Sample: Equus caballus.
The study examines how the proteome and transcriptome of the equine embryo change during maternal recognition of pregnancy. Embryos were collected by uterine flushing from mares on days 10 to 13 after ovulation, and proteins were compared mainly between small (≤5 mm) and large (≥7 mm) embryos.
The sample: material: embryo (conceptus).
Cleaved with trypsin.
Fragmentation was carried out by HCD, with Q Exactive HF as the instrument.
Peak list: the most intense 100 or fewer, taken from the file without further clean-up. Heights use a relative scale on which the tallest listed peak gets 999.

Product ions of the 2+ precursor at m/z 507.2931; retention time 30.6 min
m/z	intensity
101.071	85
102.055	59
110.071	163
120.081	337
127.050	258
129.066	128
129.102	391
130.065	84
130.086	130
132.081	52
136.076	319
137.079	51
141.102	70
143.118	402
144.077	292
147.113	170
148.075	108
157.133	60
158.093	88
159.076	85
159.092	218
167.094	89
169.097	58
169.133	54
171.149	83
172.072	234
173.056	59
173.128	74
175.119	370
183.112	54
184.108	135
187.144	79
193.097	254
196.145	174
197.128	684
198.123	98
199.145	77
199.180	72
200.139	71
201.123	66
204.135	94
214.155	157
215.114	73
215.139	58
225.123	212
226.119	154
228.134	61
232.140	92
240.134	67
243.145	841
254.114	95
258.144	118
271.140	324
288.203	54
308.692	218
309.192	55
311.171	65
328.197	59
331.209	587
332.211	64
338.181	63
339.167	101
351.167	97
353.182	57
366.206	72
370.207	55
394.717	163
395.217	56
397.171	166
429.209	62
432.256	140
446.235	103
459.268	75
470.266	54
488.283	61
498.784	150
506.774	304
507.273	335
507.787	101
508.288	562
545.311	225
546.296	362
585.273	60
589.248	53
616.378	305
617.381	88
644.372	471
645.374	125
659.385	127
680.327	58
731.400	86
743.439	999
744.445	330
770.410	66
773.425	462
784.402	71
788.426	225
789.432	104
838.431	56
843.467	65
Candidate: [Carbamidomethyl]-NVVVVDGVR
Confidence: 85%
Next best: another sequence or form (15%)
Modified residues: carbamidomethylation on the N-terminus
Calculated mass: 1012.5665 Da
Intensity explained: 30%
Precursor neutral mass: 1012.572 Da
Order taken from the database: G7-V8
Peak assignments: 144.08 (a1); 158.09 (y1-NH3); 172.07 (b1); 175.12 (y1); 243.15 (a2); 254.11 (b2-NH3); 271.14 (b2); 331.21 (y3); 332.21 (y3 13C); 353.18 (b3-NH3); 370.21 (b3); 429.21 (y4-NH3); 446.24 (y4); 644.37 (y6); 645.37 (y6 13C); 743.44 (y7); 744.45 (y7 13C)